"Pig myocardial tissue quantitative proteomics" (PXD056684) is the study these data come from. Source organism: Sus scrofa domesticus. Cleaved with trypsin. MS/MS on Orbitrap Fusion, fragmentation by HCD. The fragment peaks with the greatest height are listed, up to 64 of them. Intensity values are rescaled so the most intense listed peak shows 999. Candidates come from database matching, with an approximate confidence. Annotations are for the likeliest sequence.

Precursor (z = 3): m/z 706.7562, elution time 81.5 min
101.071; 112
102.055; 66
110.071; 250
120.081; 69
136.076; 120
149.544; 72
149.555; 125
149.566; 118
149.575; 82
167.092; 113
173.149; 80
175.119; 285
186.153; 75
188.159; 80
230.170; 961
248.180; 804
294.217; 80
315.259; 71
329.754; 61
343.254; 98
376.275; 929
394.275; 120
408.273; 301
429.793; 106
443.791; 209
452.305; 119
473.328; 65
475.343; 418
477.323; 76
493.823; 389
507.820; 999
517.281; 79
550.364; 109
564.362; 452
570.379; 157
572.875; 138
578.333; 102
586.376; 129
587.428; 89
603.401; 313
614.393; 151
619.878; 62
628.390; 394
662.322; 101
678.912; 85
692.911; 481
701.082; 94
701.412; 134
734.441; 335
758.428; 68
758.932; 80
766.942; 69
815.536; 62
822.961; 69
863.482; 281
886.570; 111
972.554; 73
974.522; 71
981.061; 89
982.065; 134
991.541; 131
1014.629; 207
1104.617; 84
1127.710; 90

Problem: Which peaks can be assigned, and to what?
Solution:
376.275 y1 +K[+229.1629]
475.343 y2 +V
603.401 y3 +Q
734.441 y4 +M
863.482 y5 +E
991.541 y6 +Q
1104.617 y7 +L
587.428 b1 +[+229.1629]-K[+229.1629]
294.217 b1++
815.536 b3 +VE
408.273 b3++
886.570 b4 +A
443.791 b4++
1014.629 b5 +Q
507.820 b5++
1127.710 b6 +L
564.362 b6++
628.390 b7++ +Q
692.911 b8++ +E
758.428 b9++ +M
586.376 y3-NH3
974.522 y6-NH3
619.878 b7-NH3++
701.082 prec-NH3+++
101.071 imm Q
102.055 imm E
230.170 intact tag
701.412 prec-NH3+++ M+1
758.932 b9++ M+1

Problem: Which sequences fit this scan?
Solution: [+229.1629]-K[+229.1629]VEAQLQEMQVK[+229.1629]
Probability correct: 0.99
Next best: none in contention

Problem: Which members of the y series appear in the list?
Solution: y1, y2, y3, y4, y5, y6 and y7.

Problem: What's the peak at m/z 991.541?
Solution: Assignment for m/z 991.541: y6, i.e. the last 6 residues (QEMQVK), charge 1+.

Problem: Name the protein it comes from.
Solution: Myosin-9 (MYH9, A0A8D1E3F8), residues 1340 to 1351; the same sequence is also encoded elsewhere (other genes: 13).

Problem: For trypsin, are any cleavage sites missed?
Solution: The missed-cleavage count is 1, with no cut after K1.